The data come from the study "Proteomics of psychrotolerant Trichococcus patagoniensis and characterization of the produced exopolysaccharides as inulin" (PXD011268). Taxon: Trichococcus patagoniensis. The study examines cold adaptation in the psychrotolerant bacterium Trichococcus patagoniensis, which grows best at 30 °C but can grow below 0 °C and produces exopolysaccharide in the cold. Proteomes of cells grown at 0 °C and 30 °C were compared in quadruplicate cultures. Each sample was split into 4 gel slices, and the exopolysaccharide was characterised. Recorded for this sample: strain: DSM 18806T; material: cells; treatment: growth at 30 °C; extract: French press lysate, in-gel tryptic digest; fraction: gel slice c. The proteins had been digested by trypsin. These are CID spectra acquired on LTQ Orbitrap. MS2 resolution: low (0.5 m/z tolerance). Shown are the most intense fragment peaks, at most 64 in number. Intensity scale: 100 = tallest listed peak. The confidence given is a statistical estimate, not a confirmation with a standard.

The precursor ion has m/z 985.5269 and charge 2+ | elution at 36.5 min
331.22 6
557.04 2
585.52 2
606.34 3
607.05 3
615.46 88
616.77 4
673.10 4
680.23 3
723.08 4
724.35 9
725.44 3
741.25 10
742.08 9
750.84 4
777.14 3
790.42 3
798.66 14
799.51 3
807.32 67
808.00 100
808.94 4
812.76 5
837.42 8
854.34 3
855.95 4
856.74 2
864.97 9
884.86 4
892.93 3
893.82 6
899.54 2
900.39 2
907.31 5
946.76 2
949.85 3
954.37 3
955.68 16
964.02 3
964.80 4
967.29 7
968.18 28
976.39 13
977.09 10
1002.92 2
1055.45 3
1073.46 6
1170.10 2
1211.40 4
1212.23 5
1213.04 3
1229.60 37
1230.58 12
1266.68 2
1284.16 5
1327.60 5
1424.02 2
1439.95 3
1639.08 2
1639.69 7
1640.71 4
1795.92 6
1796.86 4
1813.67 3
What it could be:
1) ALGDLGVDYVIIGHSERR [99%]
Mods: none
Theoretical neutral mass: 1969.0381 Da
Precursor mass error: +0.6 ppm
Explained intensity: 49%
Cleavages seen: 8 of 17
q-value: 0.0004
Order taken from the database: L2-G3, G6-D8, Y9-I11, I12-E16
Peak labels:
331.22,y(2)
615.46,y(10)++
724.35,y(6)-NH3 or b(8)-NH3
741.25,y(6) or b(8)
750.84,y(13)++
807.32,y(14)++
837.42,y(7)-NH3
854.34,y(7)
864.97,y(15)++
949.85,y(17)++
976.39,precursor-H2O++
1229.60,y(10)
1230.58,y(10) isotope
1327.60,y(11)-NH3
1639.69,b(16)
1640.71,b(16) isotope
1795.92,b(17)
1796.86,b(17) isotope